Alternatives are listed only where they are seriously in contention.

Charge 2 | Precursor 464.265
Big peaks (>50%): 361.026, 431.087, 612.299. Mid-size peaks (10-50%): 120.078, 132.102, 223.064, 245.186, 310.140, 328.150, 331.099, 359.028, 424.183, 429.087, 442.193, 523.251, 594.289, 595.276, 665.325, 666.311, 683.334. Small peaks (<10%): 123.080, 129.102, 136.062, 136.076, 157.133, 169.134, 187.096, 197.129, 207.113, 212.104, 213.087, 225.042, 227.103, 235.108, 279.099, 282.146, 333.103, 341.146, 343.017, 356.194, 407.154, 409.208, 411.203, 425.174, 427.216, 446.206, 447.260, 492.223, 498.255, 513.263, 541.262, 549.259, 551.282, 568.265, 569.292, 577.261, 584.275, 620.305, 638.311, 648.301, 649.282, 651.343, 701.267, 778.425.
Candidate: NPETVAALL 99%
Mods: none
Bonds covered: 7 of 8
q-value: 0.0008
Observed mass: 926.515 Da
Order not fixed by the main ion series: N1-P2
Identified fragments:
ion	m/z
y1+	132.10
b2+	212.10
y2+	245.19
int. PET-H2O	310.14
int. PET	328.15
b3+	341.15
b4-H2O+	424.18
int. PETV	427.22
b4+	442.19
int. PETVA	498.26
a5+	513.26
b5-H2O+	523.25
b5+	541.26
int. PETVAA	569.29
b6-H2O+	594.29
b6-NH3+	595.28
b6+	612.30
b7-H2O+	665.33
b7-NH3+	666.31
b7+	683.33

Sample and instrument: Organism(s): Homo sapiens. Sample details: strain: C1R.B*35:01; material: B-lymphoblastoid cells; genotype: transfected with HLA-B*35:01; treatment: uninfected; extract: HLA class I peptides immunopurified with W6/32 antibody; fraction: pool 5. The workflow contained no protease digestion step. The mass spectrometer was Q Exactive.